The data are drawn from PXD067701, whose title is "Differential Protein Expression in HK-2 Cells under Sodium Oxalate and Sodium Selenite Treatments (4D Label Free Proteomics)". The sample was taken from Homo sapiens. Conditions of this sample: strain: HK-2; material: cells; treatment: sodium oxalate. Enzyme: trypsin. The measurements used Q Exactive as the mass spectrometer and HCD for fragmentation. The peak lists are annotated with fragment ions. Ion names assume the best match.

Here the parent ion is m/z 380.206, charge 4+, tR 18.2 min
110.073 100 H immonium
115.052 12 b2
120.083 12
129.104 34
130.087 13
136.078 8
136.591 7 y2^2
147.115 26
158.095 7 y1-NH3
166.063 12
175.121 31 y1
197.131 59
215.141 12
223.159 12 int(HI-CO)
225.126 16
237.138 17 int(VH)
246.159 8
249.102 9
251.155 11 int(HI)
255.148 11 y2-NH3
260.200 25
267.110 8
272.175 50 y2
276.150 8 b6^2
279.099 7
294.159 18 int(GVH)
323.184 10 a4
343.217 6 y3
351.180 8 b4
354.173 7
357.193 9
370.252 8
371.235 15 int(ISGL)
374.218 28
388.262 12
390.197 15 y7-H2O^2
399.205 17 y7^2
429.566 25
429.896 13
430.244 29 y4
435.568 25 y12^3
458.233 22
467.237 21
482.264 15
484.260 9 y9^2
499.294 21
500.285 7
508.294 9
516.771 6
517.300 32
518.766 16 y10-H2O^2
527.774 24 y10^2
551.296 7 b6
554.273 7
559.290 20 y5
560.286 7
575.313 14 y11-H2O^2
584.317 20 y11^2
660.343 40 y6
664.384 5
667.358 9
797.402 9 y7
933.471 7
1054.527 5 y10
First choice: GGVHISGLHTESAPR
Conf.: secure
Other contenders: none
Elemental formula: C64H104N22O21
Bond coverage: 12 of 14
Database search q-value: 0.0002
Taxon: Homo sapiens
Specificity: one end was not made by the enzyme